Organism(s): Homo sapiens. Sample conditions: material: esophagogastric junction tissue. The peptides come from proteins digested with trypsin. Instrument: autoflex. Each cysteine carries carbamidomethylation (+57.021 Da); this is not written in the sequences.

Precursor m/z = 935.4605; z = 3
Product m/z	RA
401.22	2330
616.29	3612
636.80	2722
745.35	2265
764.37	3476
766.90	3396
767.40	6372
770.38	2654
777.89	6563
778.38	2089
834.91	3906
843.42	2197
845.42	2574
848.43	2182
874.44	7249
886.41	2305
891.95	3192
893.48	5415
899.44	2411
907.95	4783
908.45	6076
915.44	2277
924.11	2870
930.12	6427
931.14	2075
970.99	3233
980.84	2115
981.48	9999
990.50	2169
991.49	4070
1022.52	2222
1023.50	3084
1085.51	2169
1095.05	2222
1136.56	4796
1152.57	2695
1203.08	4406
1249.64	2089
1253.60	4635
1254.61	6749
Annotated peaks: no ion series assigned
Candidates: unassigned
Measured neutral mass: 2803.360 Da